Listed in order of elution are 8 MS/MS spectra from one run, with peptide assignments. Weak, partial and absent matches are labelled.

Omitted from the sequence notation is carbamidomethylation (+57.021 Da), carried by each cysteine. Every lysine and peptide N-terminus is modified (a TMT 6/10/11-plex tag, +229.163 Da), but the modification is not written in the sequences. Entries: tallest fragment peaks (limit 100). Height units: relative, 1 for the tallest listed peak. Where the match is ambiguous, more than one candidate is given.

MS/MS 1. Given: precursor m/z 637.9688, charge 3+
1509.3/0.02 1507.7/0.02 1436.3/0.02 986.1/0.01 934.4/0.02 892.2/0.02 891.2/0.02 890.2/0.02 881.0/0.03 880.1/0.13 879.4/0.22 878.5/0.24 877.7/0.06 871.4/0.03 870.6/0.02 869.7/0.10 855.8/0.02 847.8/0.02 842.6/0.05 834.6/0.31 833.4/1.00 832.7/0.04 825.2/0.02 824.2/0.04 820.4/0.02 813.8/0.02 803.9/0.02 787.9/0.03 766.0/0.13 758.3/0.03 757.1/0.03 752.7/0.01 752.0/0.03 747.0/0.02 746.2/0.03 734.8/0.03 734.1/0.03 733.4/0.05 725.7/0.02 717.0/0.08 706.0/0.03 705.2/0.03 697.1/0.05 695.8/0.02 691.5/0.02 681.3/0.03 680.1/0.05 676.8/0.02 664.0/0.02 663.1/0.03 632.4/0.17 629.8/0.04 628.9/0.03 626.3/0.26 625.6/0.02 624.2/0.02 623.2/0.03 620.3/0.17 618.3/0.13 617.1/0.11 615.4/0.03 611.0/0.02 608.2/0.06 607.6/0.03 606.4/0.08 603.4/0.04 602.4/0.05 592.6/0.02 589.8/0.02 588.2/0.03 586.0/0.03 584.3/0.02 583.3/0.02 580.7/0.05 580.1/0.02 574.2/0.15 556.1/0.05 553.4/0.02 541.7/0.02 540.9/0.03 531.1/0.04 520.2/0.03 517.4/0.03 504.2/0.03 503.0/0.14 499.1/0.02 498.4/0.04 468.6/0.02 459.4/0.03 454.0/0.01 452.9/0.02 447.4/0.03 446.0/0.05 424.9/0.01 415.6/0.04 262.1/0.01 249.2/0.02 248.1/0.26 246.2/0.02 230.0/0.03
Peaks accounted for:
503.0 → y(5)
746.2 → y(7) +DQ
833.4 → y(8) +S
531.1 → b(3) +VSD
618.3 → b(4) +S
733.4 → b(14)^2+
574.2 → b(11)-18^2+
504.2 → y(5) isotope
Suggested sequence: VSDSASASSGSDQGPSSR picked at isotope +1, firm, 98%
Bond coverage: 6 of 17 | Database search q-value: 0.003

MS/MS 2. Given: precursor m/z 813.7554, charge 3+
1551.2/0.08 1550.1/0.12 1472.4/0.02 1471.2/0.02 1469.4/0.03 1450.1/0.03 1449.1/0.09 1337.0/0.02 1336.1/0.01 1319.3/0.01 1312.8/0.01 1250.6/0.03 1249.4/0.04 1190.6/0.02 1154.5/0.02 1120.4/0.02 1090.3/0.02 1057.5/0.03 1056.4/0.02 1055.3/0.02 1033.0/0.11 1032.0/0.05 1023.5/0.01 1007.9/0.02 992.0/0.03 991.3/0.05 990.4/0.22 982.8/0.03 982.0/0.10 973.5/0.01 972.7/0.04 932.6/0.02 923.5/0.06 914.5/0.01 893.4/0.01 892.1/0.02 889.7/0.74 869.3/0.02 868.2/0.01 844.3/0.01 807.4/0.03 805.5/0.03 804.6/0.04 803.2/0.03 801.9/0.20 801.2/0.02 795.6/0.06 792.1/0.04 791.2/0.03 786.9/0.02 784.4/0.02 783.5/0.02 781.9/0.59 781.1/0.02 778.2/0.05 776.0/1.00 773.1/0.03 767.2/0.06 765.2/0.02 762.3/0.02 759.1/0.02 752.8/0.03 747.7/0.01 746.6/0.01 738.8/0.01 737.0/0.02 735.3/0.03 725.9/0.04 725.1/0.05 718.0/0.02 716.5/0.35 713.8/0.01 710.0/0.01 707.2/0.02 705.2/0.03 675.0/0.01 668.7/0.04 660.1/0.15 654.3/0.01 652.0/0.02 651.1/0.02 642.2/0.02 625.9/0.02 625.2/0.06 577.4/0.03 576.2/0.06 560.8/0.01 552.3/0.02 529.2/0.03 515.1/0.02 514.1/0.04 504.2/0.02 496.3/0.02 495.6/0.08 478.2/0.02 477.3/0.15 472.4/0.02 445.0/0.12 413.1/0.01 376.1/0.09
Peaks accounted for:
376.1 → y(1) +K
477.3 → y(2) +T
576.2 → y(3) +V
705.2 → y(4) +E
889.7 → y(6) +PS
445.0 → y(6)^2+
990.4 → y(7) +T
495.6 → y(7)^2+
552.3 → y(8)^2+ +L
1249.4 → b(9)
625.2 → b(9)^2+
668.7 → b(10)^2+ +S
776.0 → b(12)^2+ +LT
1033.0 → b(17)^2+
529.2 → b(3)-17
716.5 → b(11)-18^2+
923.5 → b(15)-18^2+
660.1 → y(10)^2+ or b(10)-18^2+
982.0 → b(16)^2+ or y(16)-18^2+
478.2 → y(2) isotope
577.4 → y(3) isotope
991.3 → y(7) isotope
1250.6 → b(9) isotope
Suggested sequence: TQSESETQESLTPSEVTK, firm, 99%
Mass error: +0.6 ppm | Bond coverage: 8 of 17 | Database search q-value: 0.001

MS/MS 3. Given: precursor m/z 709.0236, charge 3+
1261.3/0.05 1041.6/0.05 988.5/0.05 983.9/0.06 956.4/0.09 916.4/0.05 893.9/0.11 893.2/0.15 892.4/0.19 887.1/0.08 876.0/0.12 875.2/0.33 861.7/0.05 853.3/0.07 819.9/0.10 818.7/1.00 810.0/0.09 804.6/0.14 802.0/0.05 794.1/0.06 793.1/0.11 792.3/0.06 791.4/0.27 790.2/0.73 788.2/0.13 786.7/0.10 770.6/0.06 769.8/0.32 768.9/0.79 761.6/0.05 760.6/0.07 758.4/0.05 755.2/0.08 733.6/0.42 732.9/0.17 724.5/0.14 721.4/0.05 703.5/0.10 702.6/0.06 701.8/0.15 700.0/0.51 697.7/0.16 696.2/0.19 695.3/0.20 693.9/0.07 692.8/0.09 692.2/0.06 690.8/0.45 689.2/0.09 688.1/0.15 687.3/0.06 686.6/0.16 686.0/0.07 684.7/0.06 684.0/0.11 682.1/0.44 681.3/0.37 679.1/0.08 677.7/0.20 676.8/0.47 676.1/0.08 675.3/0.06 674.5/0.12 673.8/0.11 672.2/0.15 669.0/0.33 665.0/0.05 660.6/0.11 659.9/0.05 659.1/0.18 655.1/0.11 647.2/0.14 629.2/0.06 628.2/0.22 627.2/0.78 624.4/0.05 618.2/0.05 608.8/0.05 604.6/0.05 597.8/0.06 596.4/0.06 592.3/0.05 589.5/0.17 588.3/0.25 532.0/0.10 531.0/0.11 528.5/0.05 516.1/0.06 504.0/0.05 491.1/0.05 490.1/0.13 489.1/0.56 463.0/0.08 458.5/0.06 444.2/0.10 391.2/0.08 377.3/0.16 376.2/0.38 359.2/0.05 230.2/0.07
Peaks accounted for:
376.2 → y(1) +K
489.1 → y(2) +I
588.3 → y(3) +V
788.2 → y(5) +EA
916.4 → y(6) +Q
686.0 → y(9)^2+ +CM[+15.9949]F
531.0 → b(6)^2+
604.6 → b(7)^2+ +F
669.0 → b(8)^2+ +Q
733.6 → b(9)^2+ +E
768.9 → b(10)^2+ +A
818.7 → b(11)^2+ +V
875.2 → b(12)^2+ +I
490.1 → y(2) isotope
Suggested sequence: EHEECM[+15.9949]FQEAVIK picked at isotope +1, firm, 99%
Bond coverage: 8 of 12 | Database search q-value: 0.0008

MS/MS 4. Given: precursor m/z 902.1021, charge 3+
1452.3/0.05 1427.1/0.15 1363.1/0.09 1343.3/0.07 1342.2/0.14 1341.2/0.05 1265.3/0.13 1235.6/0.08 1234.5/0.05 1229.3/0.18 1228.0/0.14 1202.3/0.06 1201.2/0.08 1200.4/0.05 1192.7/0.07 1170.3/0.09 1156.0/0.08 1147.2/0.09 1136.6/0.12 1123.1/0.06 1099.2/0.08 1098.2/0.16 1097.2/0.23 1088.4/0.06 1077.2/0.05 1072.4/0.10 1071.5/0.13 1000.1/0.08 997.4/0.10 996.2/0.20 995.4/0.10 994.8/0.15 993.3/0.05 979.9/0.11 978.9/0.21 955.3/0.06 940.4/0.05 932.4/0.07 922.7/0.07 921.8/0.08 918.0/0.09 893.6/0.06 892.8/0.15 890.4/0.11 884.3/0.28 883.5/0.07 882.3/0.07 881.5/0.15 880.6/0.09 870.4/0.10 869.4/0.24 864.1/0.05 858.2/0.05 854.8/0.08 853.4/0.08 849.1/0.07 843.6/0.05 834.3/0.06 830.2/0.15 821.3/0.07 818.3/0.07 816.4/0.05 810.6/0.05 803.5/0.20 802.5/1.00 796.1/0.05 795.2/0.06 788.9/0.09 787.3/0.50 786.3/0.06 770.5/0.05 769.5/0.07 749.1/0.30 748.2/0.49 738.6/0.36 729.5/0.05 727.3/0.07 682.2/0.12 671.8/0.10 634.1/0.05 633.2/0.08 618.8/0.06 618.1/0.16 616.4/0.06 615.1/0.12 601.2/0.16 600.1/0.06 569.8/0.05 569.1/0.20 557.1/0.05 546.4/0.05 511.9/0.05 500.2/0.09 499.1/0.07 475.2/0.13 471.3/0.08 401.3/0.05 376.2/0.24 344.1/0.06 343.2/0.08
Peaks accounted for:
569.1 → y(4)
682.2 → y(5) +I
996.2 → y(8) +GEQ
1097.2 → y(9) +T
615.1 → y(10)^2+ +M
671.8 → y(11)^2+ +L
881.5 → y(14)^2+ +EYQ
978.9 → y(16)^2+ +PP
787.3 → y(20)^3+
748.2 → b(5)
1071.5 → b(8) +PPE
1234.5 → b(9) +Y
738.6 → b(11)^2+ +QL
1136.6 → b(18)^2+
1200.4 → b(19)^2+ +Q
1265.3 → b(20)^2+ +E
601.2 → b(4)-18
749.1 → b(5) isotope
1072.4 → b(8) isotope
1098.2 → y(9) isotope
Suggested sequence: NTSSEPPEYQLMTGEQIHQER picked at isotope +1, firm, 98%
Bond coverage: 14 of 20 | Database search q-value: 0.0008

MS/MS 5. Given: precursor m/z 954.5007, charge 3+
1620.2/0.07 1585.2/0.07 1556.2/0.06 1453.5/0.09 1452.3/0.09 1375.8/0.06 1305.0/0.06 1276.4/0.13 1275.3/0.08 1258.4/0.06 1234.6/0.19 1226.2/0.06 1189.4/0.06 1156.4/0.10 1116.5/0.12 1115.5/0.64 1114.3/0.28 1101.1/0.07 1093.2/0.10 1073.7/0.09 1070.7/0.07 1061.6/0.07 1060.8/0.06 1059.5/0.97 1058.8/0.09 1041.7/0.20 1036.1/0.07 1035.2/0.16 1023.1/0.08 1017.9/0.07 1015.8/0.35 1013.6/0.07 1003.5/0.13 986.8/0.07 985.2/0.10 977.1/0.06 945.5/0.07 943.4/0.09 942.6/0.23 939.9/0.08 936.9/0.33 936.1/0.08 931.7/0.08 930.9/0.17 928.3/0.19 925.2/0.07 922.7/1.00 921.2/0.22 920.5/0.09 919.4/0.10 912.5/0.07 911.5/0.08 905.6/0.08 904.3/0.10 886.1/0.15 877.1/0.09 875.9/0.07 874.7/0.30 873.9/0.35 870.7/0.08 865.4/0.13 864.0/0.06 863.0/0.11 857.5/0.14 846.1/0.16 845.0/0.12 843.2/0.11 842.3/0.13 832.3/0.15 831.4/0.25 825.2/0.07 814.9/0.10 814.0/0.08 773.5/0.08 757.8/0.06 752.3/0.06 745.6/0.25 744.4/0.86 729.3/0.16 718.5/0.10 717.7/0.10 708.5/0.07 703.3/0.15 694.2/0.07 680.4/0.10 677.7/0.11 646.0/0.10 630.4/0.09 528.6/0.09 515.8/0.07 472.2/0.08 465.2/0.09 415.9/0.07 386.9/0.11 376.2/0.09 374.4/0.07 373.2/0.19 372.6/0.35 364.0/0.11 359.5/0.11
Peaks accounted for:
376.2 → y(1) +K
744.4 → y(5)
831.4 → y(6) +S
1073.7 → y(8) +NQ
873.9 → y(14)^2+
842.3 → b(6)
729.3 → b(12)^2+
1015.8 → b(17)^2+
630.4 → y(4)-17
911.5 → b(7)-18
372.6 → y(5)^2+ or b(5)^2+
1059.5 → y(18)^2+ or b(18)^2+
832.3 → y(6) isotope
Suggested sequence: NPSSQVSGQPFVQTTNQSPPSSK picked at isotope +1, good, 95%
Bond coverage: 7 of 22 | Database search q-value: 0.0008

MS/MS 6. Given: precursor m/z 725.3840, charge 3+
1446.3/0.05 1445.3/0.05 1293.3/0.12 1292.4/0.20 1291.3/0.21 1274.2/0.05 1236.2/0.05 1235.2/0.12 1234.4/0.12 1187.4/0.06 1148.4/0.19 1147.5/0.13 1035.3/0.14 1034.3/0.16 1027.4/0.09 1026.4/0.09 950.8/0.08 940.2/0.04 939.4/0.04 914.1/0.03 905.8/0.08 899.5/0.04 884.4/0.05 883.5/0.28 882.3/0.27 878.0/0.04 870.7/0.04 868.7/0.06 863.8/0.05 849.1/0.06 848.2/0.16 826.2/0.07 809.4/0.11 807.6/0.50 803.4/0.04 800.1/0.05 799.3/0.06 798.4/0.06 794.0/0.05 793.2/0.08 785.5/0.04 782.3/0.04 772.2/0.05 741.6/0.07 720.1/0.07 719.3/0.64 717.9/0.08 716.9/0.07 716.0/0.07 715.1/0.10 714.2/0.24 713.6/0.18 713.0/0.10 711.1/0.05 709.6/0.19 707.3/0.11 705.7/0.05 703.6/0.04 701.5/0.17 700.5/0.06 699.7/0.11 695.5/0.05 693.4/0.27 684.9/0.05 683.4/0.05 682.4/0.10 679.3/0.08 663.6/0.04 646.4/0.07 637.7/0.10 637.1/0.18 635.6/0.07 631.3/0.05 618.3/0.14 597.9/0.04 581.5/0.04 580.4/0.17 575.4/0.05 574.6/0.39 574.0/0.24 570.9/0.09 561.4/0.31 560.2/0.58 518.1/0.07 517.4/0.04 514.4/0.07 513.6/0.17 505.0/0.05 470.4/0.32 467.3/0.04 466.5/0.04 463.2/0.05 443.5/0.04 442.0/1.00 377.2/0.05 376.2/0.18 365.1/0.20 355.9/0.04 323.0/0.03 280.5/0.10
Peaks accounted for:
376.2 → y(1) +K
463.2 → y(2) +S
560.2 → y(3) +P
280.5 → y(3)^2+
631.3 → y(4) +A
785.5 → y(6) +GP
882.3 → y(7) +P
442.0 → y(7)^2+
939.4 → y(8) +G
470.4 → y(8)^2+
1026.4 → y(9) +S
513.6 → y(9)^2+
848.2 → b(6)
1034.3 → b(7) +W
1147.5 → b(8) +I
574.6 → b(8)^2+
1234.4 → b(9) +S
807.6 → b(14)^2+
899.5 → b(16)^2+ +PS
714.2 → b(12)-18^2+
618.3 → b(9)^2+ or a(4)
719.3 → p-18^3+
377.2 → y(1) isotope
849.1 → b(6) isotope
Suggested sequence: GEETAMWISGPGPAPSK picked at isotope +1, firm, 99%
Bond coverage: 10 of 16 | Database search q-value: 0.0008

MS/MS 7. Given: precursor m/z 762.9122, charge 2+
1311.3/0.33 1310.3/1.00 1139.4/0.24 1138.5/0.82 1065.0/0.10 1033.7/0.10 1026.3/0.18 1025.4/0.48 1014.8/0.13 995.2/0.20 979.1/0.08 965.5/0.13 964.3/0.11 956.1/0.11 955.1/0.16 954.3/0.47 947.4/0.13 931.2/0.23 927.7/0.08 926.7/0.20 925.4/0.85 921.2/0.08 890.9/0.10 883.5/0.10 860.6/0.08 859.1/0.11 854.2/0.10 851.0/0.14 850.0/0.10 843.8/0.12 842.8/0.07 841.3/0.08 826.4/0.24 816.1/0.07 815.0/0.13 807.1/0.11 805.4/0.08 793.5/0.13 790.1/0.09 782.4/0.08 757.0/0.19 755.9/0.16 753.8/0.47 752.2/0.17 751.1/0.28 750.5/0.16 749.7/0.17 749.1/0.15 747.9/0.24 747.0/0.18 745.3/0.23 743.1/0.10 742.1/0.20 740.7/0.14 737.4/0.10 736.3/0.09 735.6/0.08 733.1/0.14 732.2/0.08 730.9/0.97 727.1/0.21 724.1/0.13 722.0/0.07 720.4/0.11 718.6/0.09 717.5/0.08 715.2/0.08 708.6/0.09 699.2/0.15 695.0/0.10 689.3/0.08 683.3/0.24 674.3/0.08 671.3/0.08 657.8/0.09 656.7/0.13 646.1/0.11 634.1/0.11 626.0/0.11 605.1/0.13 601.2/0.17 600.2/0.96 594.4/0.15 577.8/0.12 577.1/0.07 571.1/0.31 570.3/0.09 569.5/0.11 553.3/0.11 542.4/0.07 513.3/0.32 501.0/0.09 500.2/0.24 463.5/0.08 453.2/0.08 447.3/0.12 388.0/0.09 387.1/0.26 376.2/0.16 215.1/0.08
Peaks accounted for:
215.1 → y(2) +PV
387.1 → y(4) +N[+0.9840]G
500.2 → y(5) +L
571.1 → y(6) +A
699.2 → y(8) +GA
925.4 → y(10) +PE
600.2 → b(4)
826.4 → b(6) +PE
883.5 → b(7) +G
954.3 → b(8) +A
1025.4 → b(9) +A
1138.5 → b(10) +L
753.8 → p-18^2+
501.0 → y(5) isotope
601.2 → b(4) isotope
955.1 → b(8) isotope
1026.3 → b(9) isotope
1139.4 → b(10) isotope
Suggested sequence: ADALPEGAALN[+0.9840]GPV, good, 95%
Mass error: +4.2 ppm | Bond coverage: 7 of 13 | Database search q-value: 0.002

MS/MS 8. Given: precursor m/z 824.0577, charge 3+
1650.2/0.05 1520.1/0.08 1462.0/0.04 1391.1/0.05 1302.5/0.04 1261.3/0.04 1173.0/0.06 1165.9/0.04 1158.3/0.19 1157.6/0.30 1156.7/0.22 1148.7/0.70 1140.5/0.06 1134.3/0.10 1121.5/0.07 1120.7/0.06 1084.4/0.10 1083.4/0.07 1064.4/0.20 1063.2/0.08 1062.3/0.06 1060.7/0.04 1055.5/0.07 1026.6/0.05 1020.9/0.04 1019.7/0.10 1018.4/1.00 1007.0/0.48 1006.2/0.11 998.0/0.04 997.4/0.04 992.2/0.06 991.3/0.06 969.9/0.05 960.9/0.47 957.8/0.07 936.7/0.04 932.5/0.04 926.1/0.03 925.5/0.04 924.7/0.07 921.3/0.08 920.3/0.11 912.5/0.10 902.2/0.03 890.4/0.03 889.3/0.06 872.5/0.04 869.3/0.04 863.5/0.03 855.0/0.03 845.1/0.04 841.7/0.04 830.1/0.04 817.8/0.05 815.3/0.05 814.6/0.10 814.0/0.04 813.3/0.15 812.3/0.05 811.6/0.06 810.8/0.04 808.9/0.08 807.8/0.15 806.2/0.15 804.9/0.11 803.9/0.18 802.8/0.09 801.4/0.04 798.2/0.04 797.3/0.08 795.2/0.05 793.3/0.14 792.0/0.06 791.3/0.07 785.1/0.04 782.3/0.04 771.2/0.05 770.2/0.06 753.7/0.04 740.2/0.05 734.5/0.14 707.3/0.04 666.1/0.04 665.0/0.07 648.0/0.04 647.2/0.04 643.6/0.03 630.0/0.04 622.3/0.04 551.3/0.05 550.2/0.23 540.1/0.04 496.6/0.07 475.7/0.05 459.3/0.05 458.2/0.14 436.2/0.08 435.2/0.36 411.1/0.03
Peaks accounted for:
435.2 → y(3) +MER
550.2 → y(4) +D
1006.2 → y(16)^2+
1064.4 → y(17)^2+ +D
458.2 → b(2) +LD
734.5 → b(4) +YL
920.3 → b(5) +W
960.9 → b(14)^2+
1018.4 → b(15)^2+ +D
647.2 → y(5)-18
436.2 → y(3) isotope
459.3 → b(2) isotope
551.3 → y(4) isotope
921.3 → b(5) isotope
Suggested sequence: LDYLWAAQAEEERDDMER picked at isotope +1, tentative, 55% / LDYLWAAQ[+0.9840]AEEERDDMER, tentative, 45%

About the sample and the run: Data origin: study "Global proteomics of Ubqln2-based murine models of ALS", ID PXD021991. The study covers Homo sapiens and Mus musculus. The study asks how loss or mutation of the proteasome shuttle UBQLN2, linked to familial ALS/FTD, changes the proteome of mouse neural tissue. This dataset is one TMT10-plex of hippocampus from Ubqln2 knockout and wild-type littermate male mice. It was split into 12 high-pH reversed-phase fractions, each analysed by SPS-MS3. Sample details: material: hippocampus; tmt channels: Ubqln2 knockout and wild type littermates mixed; method: TMT10-plex SPS-MS3, Orbitrap Fusion; fraction: 6. The protease here was trypsin. Ions fragmented via CID. Fragment m/z values are accurate only to about 0.5.